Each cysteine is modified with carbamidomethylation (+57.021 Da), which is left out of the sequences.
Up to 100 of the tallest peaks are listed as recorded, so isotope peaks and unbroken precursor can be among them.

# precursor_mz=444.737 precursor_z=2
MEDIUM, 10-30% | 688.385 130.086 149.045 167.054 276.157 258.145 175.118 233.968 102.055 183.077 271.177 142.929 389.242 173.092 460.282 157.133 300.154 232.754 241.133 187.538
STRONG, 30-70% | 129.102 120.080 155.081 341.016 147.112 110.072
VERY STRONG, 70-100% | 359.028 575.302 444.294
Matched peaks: a1 = 102.055, y1-H2O = 129.102, y1-NH3 = 130.086, y1 = 147.112, a2 = 173.092, b2-H2O = 183.077, y2-H2O = 258.145, y2 = 276.157, internal AID = 300.154, y3 = 389.242, y4 = 460.282, y5 = 575.302, y6 = 688.385
Peptide: EAIDALEK
Conf.: almost certain, 99%
Elemental formula: C38H65N9O15
Calculated mass: 887.4600 Da
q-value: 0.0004
Residues whose order the peaks leave open: E1-A2

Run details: The study asks how the CCCH zinc finger protein MD3 controls male gametocyte development in Plasmodium falciparum. Proximity labelling (BioID) of MD3 in gametocytes, followed by mass spectrometry of the biotinylated proteins, was used to map its interaction network. Recorded for this sample: organism: Plasmodium falciparum. Protease used: trypsin. The technique used to fragment the peptides was HCD.